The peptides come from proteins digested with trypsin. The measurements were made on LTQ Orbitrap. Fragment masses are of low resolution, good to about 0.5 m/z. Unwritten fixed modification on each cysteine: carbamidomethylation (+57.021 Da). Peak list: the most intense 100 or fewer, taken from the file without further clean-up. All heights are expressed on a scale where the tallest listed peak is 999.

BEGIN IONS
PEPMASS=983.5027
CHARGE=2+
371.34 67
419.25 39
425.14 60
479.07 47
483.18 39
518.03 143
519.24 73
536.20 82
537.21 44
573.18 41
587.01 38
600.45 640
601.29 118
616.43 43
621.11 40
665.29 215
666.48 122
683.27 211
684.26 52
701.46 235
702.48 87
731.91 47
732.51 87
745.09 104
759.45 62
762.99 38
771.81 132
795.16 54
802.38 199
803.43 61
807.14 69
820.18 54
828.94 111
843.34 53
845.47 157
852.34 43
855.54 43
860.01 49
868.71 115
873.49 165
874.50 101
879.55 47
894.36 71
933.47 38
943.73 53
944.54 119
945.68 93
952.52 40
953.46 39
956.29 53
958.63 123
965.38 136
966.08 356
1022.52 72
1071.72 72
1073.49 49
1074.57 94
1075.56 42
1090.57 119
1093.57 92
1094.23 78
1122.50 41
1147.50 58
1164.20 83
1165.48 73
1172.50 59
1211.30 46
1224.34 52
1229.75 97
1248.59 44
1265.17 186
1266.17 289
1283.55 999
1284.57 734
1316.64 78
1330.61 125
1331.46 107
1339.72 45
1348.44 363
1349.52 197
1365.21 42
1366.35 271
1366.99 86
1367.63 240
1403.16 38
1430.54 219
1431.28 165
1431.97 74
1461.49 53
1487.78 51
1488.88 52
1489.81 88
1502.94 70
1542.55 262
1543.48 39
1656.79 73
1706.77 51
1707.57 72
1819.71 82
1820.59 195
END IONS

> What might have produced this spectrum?
- MVFSAFPLEAATTPQDIK [0.99]

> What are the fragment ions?
- y5, 600.45
- y6, 701.46
- y7, 802.38
- y8, 873.49
- y9, 944.54
- y10, 1073.49
- y12, 1283.55
- y13, 1430.54
- y16^2+, 868.71
- b5, 536.20
- b6, 683.27
- b9, 1022.52
- b10, 1093.57
- b16, 1706.77
- b17, 1819.71
- y8-H2O, 855.54
- b5-H2O, 518.03
- b6-H2O, 665.29
- b13-H2O, 1348.44
- y5 isotope, 601.29
- b6-H2O isotope, 666.48
- y6 isotope, 702.48
- y7 isotope, 803.43
- y8 isotope, 874.50
- y12 isotope, 1284.57
- b13-H2O isotope, 1349.52

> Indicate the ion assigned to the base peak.
m/z 1283.55 is assigned as y12, that is, the last 12 residues (PLEAATTPQDIK), charge 1+.

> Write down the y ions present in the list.
y5, y6, y7, y8, y9, y10, y12, y13 and y16.

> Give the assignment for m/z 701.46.
Peak m/z 701.46 -> y6: the last 6 residues (TPQDIK), charge 1+.